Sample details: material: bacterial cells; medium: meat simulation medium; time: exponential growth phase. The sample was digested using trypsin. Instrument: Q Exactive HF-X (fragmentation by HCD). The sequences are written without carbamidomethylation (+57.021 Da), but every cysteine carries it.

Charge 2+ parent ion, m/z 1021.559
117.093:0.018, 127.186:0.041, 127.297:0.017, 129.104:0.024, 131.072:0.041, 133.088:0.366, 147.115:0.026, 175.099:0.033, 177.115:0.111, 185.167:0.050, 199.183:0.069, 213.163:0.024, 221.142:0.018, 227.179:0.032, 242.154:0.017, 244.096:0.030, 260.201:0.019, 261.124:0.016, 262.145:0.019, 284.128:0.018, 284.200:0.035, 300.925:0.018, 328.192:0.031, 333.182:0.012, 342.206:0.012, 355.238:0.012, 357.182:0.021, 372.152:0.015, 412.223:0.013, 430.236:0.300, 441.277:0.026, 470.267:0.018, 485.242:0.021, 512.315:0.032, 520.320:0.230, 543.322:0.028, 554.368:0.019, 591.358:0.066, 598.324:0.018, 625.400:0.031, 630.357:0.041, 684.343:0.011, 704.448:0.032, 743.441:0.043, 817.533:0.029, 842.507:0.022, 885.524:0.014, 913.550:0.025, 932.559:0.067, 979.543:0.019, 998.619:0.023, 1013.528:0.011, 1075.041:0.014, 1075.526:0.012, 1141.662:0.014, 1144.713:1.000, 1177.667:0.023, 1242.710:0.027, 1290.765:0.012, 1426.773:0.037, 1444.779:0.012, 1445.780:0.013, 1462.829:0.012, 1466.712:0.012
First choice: LIGADQW[+15.9949]TDLAVLSIPADK (prob. 0.90)
Share of listed intensity explained: 27%
Bonds covered: 16 of 18
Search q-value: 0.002
Species: Carnobacterium maltaromaticum
Observed mass: 2041.103 Da
Order not shown by the fragments: D9-L10
Assigned peaks: 430.236 -> y4 | 199.183 -> a2 | 743.441 -> y7 | 630.357 -> y6 | 1426.773 -> y13-H2O | 284.200 -> b3 | 227.179 -> b2 | 244.096 -> int(GAD) | 543.322 -> y5 | 1242.710 -> y12 | 147.115 -> y1 | 913.550 -> y9 | 129.104 -> y1-H2O | 842.507 -> y8 | 357.182 -> int(IGAD) | 262.145 -> y2 | 284.128 -> int(PAD) | 598.324 -> b6 | 470.267 -> b5 | 242.154 -> int(IGA) | 1141.662 -> y11 | 1445.780 -> y13 M+1 | 412.223 -> y4-H2O | 333.182 -> y3 | 355.238 -> b4 | 1444.779 -> y13